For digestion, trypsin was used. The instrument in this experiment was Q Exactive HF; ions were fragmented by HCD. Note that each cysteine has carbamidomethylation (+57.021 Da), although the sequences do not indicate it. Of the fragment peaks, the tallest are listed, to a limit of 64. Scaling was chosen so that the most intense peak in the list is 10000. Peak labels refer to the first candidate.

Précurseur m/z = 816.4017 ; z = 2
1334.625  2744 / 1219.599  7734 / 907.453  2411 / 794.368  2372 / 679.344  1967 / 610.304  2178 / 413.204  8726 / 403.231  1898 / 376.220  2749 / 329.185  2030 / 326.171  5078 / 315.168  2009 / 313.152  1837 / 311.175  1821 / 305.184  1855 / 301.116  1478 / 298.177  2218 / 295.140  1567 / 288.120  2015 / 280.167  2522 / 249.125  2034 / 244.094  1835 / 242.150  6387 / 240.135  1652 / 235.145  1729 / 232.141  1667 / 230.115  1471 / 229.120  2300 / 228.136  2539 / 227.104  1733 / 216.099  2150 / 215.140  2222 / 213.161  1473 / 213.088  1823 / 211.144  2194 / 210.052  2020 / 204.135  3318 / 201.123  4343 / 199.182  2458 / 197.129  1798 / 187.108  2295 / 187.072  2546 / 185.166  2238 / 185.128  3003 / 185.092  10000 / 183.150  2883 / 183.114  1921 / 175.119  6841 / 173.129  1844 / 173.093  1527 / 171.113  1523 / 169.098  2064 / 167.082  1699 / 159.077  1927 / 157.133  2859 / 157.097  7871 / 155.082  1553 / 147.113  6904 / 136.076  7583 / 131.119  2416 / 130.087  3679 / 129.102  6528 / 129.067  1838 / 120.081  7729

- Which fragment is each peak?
  imm. F 120.081, y1-H2O+ 129.102, y1-NH3+ 130.087, y1+ 147.113, a2+ 157.097, b2-H2O+ 167.082, internal PI-CO 183.150, b2+ 185.092, y2-NH3+ 187.108, internal ID-CO 201.123, y2+ 204.135, internal PI 211.144, internal DP 213.088, internal SQ 216.099, internal ID 229.120, internal QL 242.150, b3-H2O+ 280.167, internal PSQ-H2O 295.140, b3+ 298.177, internal PSQ 313.152, y3-NH3+ 315.168, internal PID 326.171, internal SQL 329.185, y4+ 403.231, b4+ 413.204, y11++ 610.304, y6+ 679.344, y7+ 794.368, y8+ 907.453, y11+ 1219.599, y12+ 1334.625

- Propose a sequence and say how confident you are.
  SPIDPSQLDEFAQGK
Confidence: 99%

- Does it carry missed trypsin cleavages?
  Missed cleavages: none.

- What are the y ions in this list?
  y1, y2, y4, y6, y7, y8, y11 and y12.